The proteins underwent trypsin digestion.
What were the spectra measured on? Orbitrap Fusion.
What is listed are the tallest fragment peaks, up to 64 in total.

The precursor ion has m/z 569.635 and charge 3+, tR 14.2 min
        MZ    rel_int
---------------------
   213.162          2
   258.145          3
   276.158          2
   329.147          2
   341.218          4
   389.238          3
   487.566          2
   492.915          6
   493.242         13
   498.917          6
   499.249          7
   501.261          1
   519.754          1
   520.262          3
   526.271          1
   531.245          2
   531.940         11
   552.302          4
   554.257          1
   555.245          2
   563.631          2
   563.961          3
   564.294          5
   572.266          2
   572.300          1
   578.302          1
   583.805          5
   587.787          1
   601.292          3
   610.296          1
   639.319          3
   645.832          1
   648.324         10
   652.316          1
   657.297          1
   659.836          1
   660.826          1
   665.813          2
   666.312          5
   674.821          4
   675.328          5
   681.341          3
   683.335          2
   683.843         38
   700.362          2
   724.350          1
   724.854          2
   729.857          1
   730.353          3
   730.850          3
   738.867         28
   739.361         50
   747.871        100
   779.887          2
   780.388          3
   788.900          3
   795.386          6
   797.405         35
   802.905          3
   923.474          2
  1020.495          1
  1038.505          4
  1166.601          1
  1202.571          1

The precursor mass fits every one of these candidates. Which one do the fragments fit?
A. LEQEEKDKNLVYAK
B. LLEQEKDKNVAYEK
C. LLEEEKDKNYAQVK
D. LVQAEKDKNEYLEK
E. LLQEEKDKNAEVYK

D fits best. b and y ions matched to peaks: 1 for A, 2 for B, 1 for C, 18 for D and 1 for E.

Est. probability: 99%
Annotation: 276.158 is y2; 389.238 is y3; 552.302 is y4; 681.341 is y5; 795.386 is y6; 923.474 is y7; 1038.505 is y8; 519.754 is y8++; 1166.601 is y9; 583.805 is y9++; 648.324 is y10++; 683.843 is y11++; 747.871 is y12++; 498.917 is y12+++; 797.405 is y13++; 531.940 is y13+++; 213.162 is b2; 341.218 is b3; 578.302 is b10++; 659.836 is b11++; 258.145 is y2-H2O; 1020.495 is y8-H2O; 639.319 is y10-H2O++; 675.328 is y11-NH3++; 738.867 is y12-H2O++; 739.361 is y12-NH3++; 788.900 is y13-NH3++; 563.631 is precursor-H2O+++; 563.961 is precursor-NH3+++; 329.147 is QAE internal; 501.261 is EKDK internal; 499.249 is y12+++ 13C; 564.294 is precursor-NH3+++ 13C